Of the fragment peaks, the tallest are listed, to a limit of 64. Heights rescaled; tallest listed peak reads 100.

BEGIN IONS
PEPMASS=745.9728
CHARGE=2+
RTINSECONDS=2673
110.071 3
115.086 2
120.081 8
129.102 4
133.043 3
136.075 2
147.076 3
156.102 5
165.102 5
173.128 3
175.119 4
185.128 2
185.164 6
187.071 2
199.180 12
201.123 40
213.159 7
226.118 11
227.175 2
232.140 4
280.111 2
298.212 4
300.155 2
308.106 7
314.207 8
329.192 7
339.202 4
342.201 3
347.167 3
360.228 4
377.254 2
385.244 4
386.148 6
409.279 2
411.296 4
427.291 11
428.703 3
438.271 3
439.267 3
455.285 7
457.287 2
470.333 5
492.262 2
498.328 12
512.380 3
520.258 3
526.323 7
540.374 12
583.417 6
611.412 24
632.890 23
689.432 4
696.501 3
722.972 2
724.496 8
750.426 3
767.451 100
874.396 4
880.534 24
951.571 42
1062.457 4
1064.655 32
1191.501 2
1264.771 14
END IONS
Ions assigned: 175.119 y1+; 232.140 y2+; 329.192 y3+; 457.287 y4+; 767.451 y7+; 880.534 y8+; 951.571 y9+; 1064.655 y10+; 1264.771 y11+; 632.890 y11++; 689.432 y12++; 227.175 b2+; 427.291 b3+; 540.374 b4+; 611.412 b5+; 724.496 b6+; 750.426 y7-NH3+; 409.279 b3-H2O+; 199.180 a2+; 512.380 a4+; 583.417 a5+; 696.501 a6+; 185.128 int. LA; 298.212 int. LAI; 314.207 int. IK[Lactyl]; 385.244 int. K[Lactyl]LA; 439.267 int. PVNK; 498.328 int. IK[Lactyl]LA
Matches: {"IIK[Lactyl]LAIPVNKPGR": "75%"}
Precursor neutral mass: 1489.931 Da

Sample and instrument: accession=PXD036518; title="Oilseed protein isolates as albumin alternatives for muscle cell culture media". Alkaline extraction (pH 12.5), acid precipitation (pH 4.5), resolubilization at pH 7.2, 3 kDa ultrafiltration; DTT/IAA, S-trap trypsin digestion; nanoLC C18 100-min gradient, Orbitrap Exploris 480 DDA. Recorded for this sample: organism: Glycine max; material: soybean protein isolate; extract: alkaline extraction, acid precipitation, soluble at pH 7.2, ultrafiltration 3 kDa. The peptides result from digestion with trypsin. Fragment spectra were generated by HCD and measured on Orbitrap Exploris 480.